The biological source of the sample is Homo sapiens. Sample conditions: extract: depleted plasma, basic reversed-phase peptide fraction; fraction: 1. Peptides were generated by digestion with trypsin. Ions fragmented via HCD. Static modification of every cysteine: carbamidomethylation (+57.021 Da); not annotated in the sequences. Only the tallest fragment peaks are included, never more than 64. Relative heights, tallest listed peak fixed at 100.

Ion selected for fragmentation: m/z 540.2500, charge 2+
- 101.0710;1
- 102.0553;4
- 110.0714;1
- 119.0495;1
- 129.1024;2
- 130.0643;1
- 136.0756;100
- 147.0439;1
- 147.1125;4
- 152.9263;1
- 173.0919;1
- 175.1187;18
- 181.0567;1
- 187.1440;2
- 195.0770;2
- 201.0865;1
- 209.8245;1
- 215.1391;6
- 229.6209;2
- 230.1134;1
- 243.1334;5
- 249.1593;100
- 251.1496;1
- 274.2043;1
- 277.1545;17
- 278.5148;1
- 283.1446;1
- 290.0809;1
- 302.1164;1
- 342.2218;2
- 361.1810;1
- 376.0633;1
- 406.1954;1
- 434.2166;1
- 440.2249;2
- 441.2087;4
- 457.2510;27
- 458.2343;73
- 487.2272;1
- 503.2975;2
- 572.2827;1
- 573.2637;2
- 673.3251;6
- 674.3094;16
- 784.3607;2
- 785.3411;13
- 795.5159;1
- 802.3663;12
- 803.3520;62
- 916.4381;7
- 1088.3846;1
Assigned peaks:
249.1593,a2
136.0756,imm Y
458.2343,y4
803.3520,y7
175.1187,y1
277.1545,b2
674.3094,y6
785.3411,y7-H2O
916.4381,y8
215.1391,int(IE-CO)
243.1334,int(IE)
441.2087,y4-NH3
102.0553,imm E
573.2637,y5
440.2249,y4-H2O
229.6209,y4 2+
406.1954,b3
361.1810,y3
Peptide call: YIETDPAN[Deamidated]R (0.90)
Cleavages seen: 7 of 8
Taxon: Homo sapiens
Observed mass: 1078.485 Da
Order taken from the database: A7-N8